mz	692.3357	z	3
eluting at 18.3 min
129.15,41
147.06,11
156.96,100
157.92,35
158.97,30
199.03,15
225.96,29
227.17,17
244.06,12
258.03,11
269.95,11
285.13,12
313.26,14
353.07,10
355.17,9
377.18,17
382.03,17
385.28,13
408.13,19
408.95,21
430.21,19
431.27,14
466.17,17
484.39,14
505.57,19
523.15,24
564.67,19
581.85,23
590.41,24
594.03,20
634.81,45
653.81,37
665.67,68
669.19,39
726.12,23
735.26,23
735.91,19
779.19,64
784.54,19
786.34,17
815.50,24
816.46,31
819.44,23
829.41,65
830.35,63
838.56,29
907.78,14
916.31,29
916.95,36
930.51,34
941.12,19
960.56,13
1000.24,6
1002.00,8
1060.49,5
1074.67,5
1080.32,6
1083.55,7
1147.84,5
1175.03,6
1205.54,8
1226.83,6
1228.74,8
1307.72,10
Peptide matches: {"ENSSTSYTFKTPEKAQEK": "strong"}
PTMs: none
Elemental formula: C89H139N23O34
Error: -0.1 ppm
Matched intensity: 27%
Bond coverage: 8 of 17
Source protein: E3 SUMO-protein ligase RanBP2 (Ranbp2, Q9ERU9)
Species: Mus musculus
Neutral mass: 2073.985 Da
Residues whose order the peaks leave open: E1-N2, S3-T5, F9-K10, P12-E17
Assignments: {"y1-H2O": 129.15, "y1": 147.06, "b2-H2O": 225.96, "b2": 244.06, "b3-H2O": 313.26, "b7^2": 385.28, "y11^2": 653.81, "y12^2": 735.26, "y13^2": 779.19, "y7": 829.41, "y16^2": 916.95, "y8": 930.51, "b9-NH3": 1000.24, "y10": 1205.54}

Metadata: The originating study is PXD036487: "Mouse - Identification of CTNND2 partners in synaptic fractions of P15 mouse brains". Organism(s): Mus musculus. The enzyme used for digestion was trypsin. Run on Orbitrap Fusion, fragmented with HCD. Low-resolution MS/MS; allow 0.5 m/z on fragment masses.